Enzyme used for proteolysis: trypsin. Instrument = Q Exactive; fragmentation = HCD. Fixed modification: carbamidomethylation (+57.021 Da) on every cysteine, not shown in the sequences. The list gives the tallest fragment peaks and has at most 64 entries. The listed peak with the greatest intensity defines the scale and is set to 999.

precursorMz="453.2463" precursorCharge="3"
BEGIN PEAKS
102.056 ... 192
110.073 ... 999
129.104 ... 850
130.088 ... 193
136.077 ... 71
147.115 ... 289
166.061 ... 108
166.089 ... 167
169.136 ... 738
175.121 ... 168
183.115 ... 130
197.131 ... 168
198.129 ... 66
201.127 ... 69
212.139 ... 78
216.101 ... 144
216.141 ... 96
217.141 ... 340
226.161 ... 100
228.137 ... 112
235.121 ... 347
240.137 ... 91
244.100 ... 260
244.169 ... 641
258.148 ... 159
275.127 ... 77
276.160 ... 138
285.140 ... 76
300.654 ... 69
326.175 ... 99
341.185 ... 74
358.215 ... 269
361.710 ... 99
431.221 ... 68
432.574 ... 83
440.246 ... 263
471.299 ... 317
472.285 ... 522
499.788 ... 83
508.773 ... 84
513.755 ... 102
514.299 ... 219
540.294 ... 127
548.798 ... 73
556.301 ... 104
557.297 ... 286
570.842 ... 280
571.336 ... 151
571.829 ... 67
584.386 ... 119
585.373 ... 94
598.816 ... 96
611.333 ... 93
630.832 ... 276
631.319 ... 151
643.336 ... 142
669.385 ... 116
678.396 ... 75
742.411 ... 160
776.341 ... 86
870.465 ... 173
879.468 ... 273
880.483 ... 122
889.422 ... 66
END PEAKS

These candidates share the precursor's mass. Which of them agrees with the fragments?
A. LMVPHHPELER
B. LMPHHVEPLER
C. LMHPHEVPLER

Select B (LMPHHVEPLER).

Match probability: 0.99
Ions assigned:
m/z 102.056: imm. E
m/z 110.073: imm. H
m/z 175.121: y1
m/z 217.141: a2
m/z 326.175: int VEP
m/z 440.246: y7++
m/z 508.773: y8++
m/z 514.299: y4
m/z 557.297: y9++
m/z 643.336: y5
m/z 742.411: y6
m/z 879.468: y7